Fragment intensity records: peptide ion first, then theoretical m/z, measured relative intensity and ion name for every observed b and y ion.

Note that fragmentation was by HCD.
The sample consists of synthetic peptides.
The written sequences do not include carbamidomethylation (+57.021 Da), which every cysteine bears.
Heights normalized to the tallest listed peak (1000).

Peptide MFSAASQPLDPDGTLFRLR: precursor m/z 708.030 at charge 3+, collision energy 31
175.119 : 40 y1 | 279.116 : 160 b2 | 288.203 : 10 y2 | 366.148 : 70 b3 | 431.767 : 200 y7(2+) | 437.185 : 20 b4 | 508.222 : 20 b5 | 537.806 : 1000 y9(2+) | 595.320 : 20 y10(2+) | 651.862 : 10 y11(2+)
700.388 : 550 y12(2+) | 764.418 : 50 y13(2+) | 807.934 : 290 y14(2+) | 843.452 : 190 y15(2+) | 862.526 : 130 y7 | 878.971 : 130 y16(2+) | 922.487 : 410 y17(2+) | 996.021 : 70 y18(2+) | 1074.605 : 170 y9

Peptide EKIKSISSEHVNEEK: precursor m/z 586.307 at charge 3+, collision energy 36
147.113 : 633 y1 | 258.145 : 1000 b2 | 276.155 : 592 y2 | 371.229 : 612 b3 | 378.188 : 408 y6(2+) | 405.198 : 102 y3 | 486.225 : 102 y8(2+) | 519.241 : 735 y4 | 529.741 : 245 y9(2+) | 570.306 : 163 b10(2+)
586.283 : 326 y10(2+) | 618.309 : 735 y5 | 619.841 : 102 b11(2+) | 629.799 : 388 y11(2+) | 676.862 : 143 b12(2+) | 693.847 : 694 y12(2+) | 741.383 : 224 b13(2+) | 750.389 : 224 y13(2+) | 755.368 : 551 y6 | 805.905 : 82 b14(2+)
873.504 : 61 b8 | 884.411 : 143 y7 | 971.443 : 245 y8 | 1002.547 : 122 b9 | 1058.475 : 653 y9 | 1171.559 : 143 y10 | 1258.591 : 469 y11

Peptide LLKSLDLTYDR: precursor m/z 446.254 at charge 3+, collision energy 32
175.119 : 380 y1 | 227.108 : 30 y3(2+) | 227.175 : 60 b2 | 277.632 : 50 y4(2+) | 290.146 : 240 y2 | 335.710 : 50 b6(2+) | 355.270 : 30 b3 | 442.302 : 60 b4 | 453.209 : 1000 y3 | 554.257 : 960 y4
555.386 : 40 b5 | 555.793 : 130 y9(2+) | 667.341 : 210 y5 | 670.413 : 330 b6 | 782.368 : 80 y6 | 783.497 : 50 b7 | 895.452 : 60 y7 | 982.484 : 210 y8

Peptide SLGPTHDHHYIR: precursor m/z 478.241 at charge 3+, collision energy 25
175.119 : 10 y1 | 201.123 : 110 b2 | 258.145 : 20 b3 | 294.666 : 30 y4(2+) | 363.196 : 60 y5(2+) | 451.266 : 30 y3 | 489.239 : 40 y7(2+) | 539.763 : 30 y8(2+) | 588.289 : 100 y9(2+) | 616.800 : 1000 y10(2+)
673.342 : 20 y11(2+) | 708.331 : 20 b7 | 725.384 : 20 y5

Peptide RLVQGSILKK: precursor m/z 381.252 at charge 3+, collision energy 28
147.113 : 150 y1 | 185.134 : 20 b3(2+) | 194.650 : 40 y3(2+) | 249.163 : 190 b4(2+) | 251.192 : 90 y4(2+) | 270.192 : 620 b2 | 275.208 : 270 y2 | 277.674 : 80 b5(2+) | 294.708 : 110 y5(2+) | 321.190 : 30 b6(2+)
323.218 : 100 y6(2+) | 369.261 : 1000 b3 | 387.248 : 10 y7(2+) | 388.292 : 480 y3 | 497.319 : 120 b4 | 498.322 : 40 b9(2+) | 501.376 : 190 y4 | 554.341 : 170 b5 | 588.408 : 100 y5 | 641.373 : 130 b6
645.429 : 290 y6 | 754.457 : 30 b7 | 773.488 : 20 y7 | 867.541 : 20 b8

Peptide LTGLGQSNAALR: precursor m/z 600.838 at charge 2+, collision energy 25
175.119 : 80 y1 | 215.139 : 250 b2 | 272.160 : 210 b3 | 288.203 : 60 y2 | 359.240 : 70 y3 | 380.209 : 20 y7(2+) | 385.245 : 150 b4 | 408.720 : 60 y8(2+) | 430.277 : 60 y4 | 442.266 : 50 b5
465.262 : 70 y9(2+) | 493.773 : 370 y10(2+) | 544.296 : 390 y11(2+) | 570.325 : 70 b6 | 631.352 : 400 y6 | 657.357 : 10 b7 | 759.411 : 230 y7 | 816.432 : 1000 y8 | 842.437 : 10 b9 | 913.474 : 20 b10
929.516 : 90 y9 | 986.538 : 480 y10 | 1026.558 : 20 b11 | 1087.585 : 40 y11

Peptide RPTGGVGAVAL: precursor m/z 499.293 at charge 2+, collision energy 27
132.102 : 230 y1 | 203.139 : 630 y2 | 302.207 : 40 y3 | 313.174 : 40 b7(2+) | 348.693 : 440 b8(2+) | 398.227 : 450 b9(2+) | 433.746 : 190 b10(2+) | 568.320 : 40 b6 | 625.342 : 100 b7 | 696.379 : 900 b8
795.447 : 1000 b9 | 866.484 : 290 b10

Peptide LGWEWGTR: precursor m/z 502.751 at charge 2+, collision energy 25
171.113 : 200 b2 | 175.119 : 40 y1 | 276.167 : 50 y2 | 333.188 : 420 y3 | 357.192 : 250 b3 | 417.698 : 680 y6(2+) | 446.209 : 40 y7(2+) | 486.235 : 240 b4 | 519.267 : 1000 y4 | 648.310 : 910 y5
672.314 : 70 b5 | 729.336 : 20 b6 | 834.389 : 450 y6 | 891.411 : 990 y7

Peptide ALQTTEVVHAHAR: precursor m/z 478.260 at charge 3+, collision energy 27
175.119 : 21 y1 | 185.128 : 278 b2 | 246.156 : 31 y2 | 296.159 : 72 y5(2+) | 313.187 : 72 b3 | 345.693 : 82 y6(2+) | 383.215 : 72 y3 | 395.228 : 124 y7(2+) | 454.252 : 134 y4 | 459.749 : 134 y8(2+)
510.273 : 320 y9(2+) | 560.797 : 1000 y10(2+) | 591.311 : 237 y5 | 594.312 : 10 b11(2+) | 624.826 : 711 y11(2+) | 681.368 : 31 y12(2+) | 690.379 : 165 y6 | 789.448 : 72 y7 | 918.490 : 52 y8 | 1019.538 : 62 y9

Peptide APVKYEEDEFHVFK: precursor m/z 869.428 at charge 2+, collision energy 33
147.113 : 210 y1 | 169.097 : 1000 b2 | 268.166 : 450 b3 | 294.181 : 640 y2 | 393.250 : 290 y3 | 396.261 : 260 b4 | 530.309 : 320 y4 | 559.324 : 260 b5 | 604.777 : 20 b10(2+) | 671.801 : 30 y10(2+)
673.307 : 760 b11(2+) | 677.377 : 190 y5 | 688.366 : 100 b6 | 722.841 : 230 b12(2+) | 735.849 : 520 y11(2+) | 785.383 : 60 y12(2+) | 796.375 : 110 b13(2+) | 806.420 : 170 y6 | 817.409 : 70 b7 | 833.909 : 240 y13(2+)
921.446 : 140 y7 | 932.436 : 100 b8 | 1050.489 : 300 y8 | 1061.479 : 140 b9 | 1179.532 : 450 y9 | 1208.547 : 440 b10 | 1342.595 : 910 y10 | 1345.606 : 140 b11 | 1444.674 : 110 b12 | 1470.690 : 320 y11
1569.758 : 160 y12